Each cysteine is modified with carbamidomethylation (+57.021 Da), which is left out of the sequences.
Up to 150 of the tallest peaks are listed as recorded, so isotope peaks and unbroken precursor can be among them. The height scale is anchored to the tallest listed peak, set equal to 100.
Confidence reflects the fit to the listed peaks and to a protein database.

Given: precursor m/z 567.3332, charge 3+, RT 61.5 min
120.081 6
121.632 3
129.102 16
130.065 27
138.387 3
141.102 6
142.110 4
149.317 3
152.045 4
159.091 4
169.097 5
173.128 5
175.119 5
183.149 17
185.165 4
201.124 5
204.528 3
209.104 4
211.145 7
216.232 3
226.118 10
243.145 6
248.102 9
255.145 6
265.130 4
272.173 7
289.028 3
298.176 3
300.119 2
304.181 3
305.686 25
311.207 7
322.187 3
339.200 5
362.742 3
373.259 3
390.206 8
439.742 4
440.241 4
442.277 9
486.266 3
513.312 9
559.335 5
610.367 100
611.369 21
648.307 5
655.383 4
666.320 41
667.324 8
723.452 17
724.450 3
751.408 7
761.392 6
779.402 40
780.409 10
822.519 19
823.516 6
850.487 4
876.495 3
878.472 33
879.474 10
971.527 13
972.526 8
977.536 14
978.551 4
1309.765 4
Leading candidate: HALTGADIVVIPAGIPR
Chance of being right: 99%
Elemental formula: C77H130N22O21 | Precursor error: -0.2 ppm | Bonds covered: 11 of 16 | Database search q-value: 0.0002 | Protein: malate dehydrogenase (ASPBRDRAFT_67945, A0A1L9UC22) | Location: 66-82
Peak labels: 610.367 -> y6; 666.320 -> b7; 779.402 -> b8; 878.472 -> b9; 305.686 -> y6^2+; 611.369 -> y6 iso1; 822.519 -> y8; 183.149 -> int. IP-CO; 723.452 -> y7; 977.536 -> b10; 879.474 -> b9 iso1; 780.409 -> b8 iso1; 226.118 -> int. PAG; 513.312 -> y5; 442.277 -> y4; 667.324 -> b7 iso1; 390.206 -> b8^2+; 272.173 -> y2; 211.145 -> int. IP; 751.408 -> a8; 255.145 -> y2-NH3; 761.392 -> b8-H2O; 823.516 -> y8 iso1; 141.102 -> int. PA-CO; 169.097 -> int. PA; 175.119 -> y1; 648.307 -> b7-H2O; 339.200 -> int. IPAG; 440.241 -> b9^2+ iso1; 439.742 -> b9^2+; 209.104 -> b2; 322.187 -> b3; 724.450 -> y7 iso1

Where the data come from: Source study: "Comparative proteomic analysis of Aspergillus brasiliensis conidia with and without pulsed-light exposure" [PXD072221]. The sample analysed here came from Aspergillus brasiliensis CBS 101740. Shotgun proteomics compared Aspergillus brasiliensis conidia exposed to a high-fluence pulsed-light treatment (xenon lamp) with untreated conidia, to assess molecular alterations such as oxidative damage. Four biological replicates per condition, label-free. Recorded for this sample: strain: CBS 101740; material: conidia; treatment: pulsed light; dose: 1.24 J/cm2. enzyme=trypsin. Run on Q Exactive HF.